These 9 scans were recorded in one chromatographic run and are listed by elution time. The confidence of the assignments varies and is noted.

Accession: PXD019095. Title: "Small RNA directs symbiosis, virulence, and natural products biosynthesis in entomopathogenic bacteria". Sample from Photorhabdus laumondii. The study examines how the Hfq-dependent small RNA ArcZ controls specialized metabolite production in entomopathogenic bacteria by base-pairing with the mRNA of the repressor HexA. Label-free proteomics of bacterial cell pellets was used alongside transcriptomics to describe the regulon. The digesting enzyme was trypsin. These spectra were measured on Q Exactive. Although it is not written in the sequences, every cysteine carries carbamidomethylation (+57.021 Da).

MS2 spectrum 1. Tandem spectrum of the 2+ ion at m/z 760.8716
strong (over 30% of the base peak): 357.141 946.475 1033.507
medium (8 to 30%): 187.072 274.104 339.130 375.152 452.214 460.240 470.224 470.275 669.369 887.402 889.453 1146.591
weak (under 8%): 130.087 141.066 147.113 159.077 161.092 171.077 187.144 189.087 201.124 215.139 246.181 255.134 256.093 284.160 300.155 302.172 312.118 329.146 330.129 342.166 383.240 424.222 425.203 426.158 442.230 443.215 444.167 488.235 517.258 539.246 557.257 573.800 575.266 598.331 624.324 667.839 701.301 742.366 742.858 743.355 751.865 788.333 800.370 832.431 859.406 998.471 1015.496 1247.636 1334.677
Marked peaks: 517.258 [b5] | 470.275 [y4-H2O] | 751.865 [prec-H2O++]
ID: IMGTNNTAETEIAR
Confidence in the match: 60%

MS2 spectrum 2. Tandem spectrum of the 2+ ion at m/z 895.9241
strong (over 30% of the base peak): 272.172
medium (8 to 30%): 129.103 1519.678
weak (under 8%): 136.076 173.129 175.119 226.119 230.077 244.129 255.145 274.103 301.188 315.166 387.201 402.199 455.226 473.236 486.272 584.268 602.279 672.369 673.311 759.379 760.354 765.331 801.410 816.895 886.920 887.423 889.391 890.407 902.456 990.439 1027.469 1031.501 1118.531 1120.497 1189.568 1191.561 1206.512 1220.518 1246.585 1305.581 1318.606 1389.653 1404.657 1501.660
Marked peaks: no assignments
ID: no reliable match

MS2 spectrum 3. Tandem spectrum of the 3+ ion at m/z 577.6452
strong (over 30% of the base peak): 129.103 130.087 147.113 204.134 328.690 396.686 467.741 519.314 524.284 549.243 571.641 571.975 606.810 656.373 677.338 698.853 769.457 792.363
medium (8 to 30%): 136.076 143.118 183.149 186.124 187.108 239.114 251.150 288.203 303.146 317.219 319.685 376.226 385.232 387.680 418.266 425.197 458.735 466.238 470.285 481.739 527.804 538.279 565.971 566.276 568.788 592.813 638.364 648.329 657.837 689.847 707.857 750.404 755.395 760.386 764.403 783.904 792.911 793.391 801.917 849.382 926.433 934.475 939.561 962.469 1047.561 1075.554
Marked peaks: no assignments
ID: no peptide assigned

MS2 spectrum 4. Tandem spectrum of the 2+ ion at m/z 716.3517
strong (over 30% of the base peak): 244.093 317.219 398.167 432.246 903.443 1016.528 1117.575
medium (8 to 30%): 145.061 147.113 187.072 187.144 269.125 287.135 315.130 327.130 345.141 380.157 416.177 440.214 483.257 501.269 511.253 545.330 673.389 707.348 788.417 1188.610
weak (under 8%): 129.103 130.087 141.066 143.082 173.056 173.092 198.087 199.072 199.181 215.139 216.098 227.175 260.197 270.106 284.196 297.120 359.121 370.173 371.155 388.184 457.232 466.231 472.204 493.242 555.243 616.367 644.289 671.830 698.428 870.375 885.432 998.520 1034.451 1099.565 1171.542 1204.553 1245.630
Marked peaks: no assignments
ID: not identified

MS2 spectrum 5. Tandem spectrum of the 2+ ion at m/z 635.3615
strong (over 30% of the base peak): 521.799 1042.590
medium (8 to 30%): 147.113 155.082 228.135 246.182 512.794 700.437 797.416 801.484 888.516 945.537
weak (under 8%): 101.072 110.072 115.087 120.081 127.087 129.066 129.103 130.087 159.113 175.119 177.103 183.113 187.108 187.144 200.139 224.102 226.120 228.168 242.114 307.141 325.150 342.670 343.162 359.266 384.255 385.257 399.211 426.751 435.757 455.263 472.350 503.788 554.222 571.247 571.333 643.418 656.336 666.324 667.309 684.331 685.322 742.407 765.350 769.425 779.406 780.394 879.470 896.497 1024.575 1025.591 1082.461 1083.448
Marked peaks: no assignments
ID: not identified

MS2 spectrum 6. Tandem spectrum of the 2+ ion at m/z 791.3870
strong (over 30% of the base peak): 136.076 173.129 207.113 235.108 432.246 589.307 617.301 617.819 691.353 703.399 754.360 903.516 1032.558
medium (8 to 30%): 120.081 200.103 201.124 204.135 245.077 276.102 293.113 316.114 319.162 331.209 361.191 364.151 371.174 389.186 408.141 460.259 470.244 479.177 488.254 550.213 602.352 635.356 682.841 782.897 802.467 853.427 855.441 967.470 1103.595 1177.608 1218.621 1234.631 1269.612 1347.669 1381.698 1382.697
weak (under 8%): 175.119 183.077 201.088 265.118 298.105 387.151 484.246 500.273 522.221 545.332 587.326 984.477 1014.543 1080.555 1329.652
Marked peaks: no assignments
ID: unidentified
Seems to contain ions of: SIFGPLNVHGNDGVR, 2+, precursor 791.41. Ions: 175.119 [y1] | 201.124 [b2] | 331.209 [y3] | 617.301 [y6] | 754.360 [y7] | 853.427 [y8] | 967.470 [y9] | 1080.555 [y10] | 1177.608 [y11] | 1234.631 [y12] | 1381.698 [y13]

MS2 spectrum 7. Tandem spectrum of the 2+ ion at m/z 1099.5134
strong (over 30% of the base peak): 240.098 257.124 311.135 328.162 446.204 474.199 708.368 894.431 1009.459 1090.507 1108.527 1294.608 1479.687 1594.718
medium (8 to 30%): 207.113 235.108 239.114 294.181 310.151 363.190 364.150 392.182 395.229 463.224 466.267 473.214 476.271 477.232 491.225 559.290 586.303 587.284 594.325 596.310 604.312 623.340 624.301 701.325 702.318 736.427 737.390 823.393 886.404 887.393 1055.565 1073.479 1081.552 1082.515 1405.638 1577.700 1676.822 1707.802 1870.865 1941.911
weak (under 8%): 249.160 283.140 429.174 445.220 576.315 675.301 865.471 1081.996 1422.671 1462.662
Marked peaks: no assignments
ID: no confident match

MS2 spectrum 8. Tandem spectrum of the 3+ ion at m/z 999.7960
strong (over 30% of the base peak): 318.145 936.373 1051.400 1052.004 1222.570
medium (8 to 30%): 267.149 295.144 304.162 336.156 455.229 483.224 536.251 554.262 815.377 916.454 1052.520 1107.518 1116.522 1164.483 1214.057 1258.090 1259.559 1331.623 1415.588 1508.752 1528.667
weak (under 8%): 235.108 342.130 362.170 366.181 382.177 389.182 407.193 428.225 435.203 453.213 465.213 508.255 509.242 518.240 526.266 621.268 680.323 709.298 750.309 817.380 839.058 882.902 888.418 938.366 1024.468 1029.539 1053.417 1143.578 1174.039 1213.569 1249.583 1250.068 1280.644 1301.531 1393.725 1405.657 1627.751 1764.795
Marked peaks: no assignments
ID: unidentified

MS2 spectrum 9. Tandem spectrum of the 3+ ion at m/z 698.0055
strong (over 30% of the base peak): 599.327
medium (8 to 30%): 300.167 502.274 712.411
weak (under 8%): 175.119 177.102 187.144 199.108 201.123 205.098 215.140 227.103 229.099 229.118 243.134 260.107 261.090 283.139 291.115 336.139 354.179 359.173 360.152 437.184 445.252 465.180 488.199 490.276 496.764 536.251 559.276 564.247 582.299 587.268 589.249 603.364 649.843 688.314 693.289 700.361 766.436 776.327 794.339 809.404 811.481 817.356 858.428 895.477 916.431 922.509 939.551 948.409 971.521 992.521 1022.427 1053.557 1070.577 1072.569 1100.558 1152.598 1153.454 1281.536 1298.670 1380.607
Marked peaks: no assignments
ID: not identified